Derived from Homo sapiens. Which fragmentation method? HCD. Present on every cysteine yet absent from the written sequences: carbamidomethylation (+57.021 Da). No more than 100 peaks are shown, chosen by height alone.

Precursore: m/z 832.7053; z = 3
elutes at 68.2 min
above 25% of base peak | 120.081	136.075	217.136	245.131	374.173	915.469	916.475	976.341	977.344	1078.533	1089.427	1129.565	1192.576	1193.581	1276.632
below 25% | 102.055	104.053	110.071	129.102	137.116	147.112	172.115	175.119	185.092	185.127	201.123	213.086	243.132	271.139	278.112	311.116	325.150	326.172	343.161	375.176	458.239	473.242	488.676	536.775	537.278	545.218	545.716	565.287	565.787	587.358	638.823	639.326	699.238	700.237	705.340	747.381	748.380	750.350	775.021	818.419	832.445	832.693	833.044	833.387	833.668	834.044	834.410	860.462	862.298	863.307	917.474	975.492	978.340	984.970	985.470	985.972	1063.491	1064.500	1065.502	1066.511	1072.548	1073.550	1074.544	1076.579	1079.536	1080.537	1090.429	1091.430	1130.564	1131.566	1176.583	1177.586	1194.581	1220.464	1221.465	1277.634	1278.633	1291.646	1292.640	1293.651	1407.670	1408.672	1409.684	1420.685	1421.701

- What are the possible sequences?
  [+42.0106]-MHGDSEYNIMFGPDICGPGTKK
Match probability: 99%
Could also be: none

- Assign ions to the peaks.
  - 976.341: b8
- 136.075: imm(Y)
- 217.136: int(IM-CO)
- 120.081: imm(F)
- 1129.565: y11
- 1089.427: b9
- 977.344: b8 isotope
- 1276.632: y12
- 245.131: int(IM)
- 1277.634: y12 isotope
- 1072.548: y10
- 104.053: imm(M)
- 1130.564: y11 isotope
- 1090.429: b9 isotope
- 110.071: imm(H)
- 699.238: b6
- 565.287: y11^2+
- 1073.550: y10 isotope
- 1220.464: b10
- 862.298: b7
- 747.381: y7
- 1131.566: y11 2nd isotope
- 278.112: int(YN)
- 536.775: y10^2+
- 1407.670: y13
- 565.787: y11^2+ isotope
- 1278.633: y12 2nd isotope
- 1221.465: b10 isotope
- 1408.672: y13 isotope
- 978.340: b8 2nd isotope
- 537.278: y10^2+ isotope
- 545.218: b9^2+
- 860.462: y8
- 311.116: b2
- 1091.430: b9 2nd isotope
- 639.326: y12^2+ isotope
- 700.237: b6 isotope
- 638.823: y12^2+
- 863.307: b7 isotope
- 129.102: y1-H2O
- 102.055: imm(E)
- 748.380: y7 isotope
- 213.086: int(PD)
- 975.492: y9
- 545.716: b9^2+ isotope
- 488.676: b8^2+
- 185.092: int(PD-CO)
- 1409.684: y13 2nd isotope
- 147.112: y1
- 326.172: int(PDI)
- 775.021: y21^3+